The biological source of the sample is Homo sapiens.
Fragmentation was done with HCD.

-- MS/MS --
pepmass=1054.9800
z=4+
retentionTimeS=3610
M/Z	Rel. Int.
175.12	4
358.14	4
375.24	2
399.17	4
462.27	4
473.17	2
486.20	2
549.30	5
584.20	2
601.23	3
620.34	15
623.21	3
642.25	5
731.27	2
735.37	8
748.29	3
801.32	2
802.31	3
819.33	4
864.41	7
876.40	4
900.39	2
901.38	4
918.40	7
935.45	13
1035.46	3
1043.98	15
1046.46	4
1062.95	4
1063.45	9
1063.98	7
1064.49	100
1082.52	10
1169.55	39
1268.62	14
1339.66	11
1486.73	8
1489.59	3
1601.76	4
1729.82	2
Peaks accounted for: 175.12 -> y1 +R; 375.24 -> y3 +SL; 462.27 -> y4 +S; 549.30 -> y5 +S; 620.34 -> y6 +A; 735.37 -> y7 +D; 864.41 -> y8 +E; 935.45 -> y9 +A; 1082.52 -> y10 +F; 1169.55 -> y11 +S; 1268.62 -> y12 +V; 1339.66 -> y13 +A; 1486.73 -> y14 +F; 1601.76 -> y15 +D; 1729.82 -> y16 +Q; 1035.46 -> y20-H2O^2+
Interpretation: AEDDPLQAKAYEADAQEQRGAN[Deamidated]DQDFAVSFAEDASSSLR
Probability correct: 20%
Other candidates: AEDDPLQ[Deamidated]AKAYEADAQEQRGANDQDFAVSFAEDASSSLR - 15%; AEDDPLQAKAYEADAQEQ[Deamidated]RGANDQDFAVSFAEDASSSLR - 15%; AEDDPLQAKAYEADAQ[Deamidated]EQRGANDQDFAVSFAEDASSSLR - 15%